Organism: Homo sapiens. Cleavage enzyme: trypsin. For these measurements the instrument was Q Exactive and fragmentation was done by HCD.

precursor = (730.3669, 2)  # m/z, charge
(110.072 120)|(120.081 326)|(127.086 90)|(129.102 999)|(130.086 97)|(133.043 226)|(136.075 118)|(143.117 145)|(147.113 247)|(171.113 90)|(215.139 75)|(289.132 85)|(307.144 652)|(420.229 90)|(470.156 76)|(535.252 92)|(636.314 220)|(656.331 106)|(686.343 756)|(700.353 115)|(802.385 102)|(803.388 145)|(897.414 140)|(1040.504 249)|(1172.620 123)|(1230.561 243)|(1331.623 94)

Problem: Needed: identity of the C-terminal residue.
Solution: Lysine [K].

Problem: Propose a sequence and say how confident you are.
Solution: {"KTSFVNFTDIC[Carbamidomethyl]K": "99%"}

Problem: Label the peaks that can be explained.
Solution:
120.081	imm. F
129.102	y1-18
130.086	y1-17
133.043	imm. C(cam)
147.113	y1
289.132	y2-18
307.144	y2
420.229	y3
535.252	y4
897.414	y7
1040.504	b9
1331.623	y11

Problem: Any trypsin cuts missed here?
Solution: The chain stayed uncut after K1, which makes 1.

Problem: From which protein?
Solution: Eukaryotic translation initiation factor 2 subunit 2 (EIF2S2, P20042), residues 216 to 227.

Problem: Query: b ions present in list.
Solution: b9.

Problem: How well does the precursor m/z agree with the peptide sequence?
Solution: Using the theoretical m/z of 730.3661, one obtains an error of +1.1 ppm.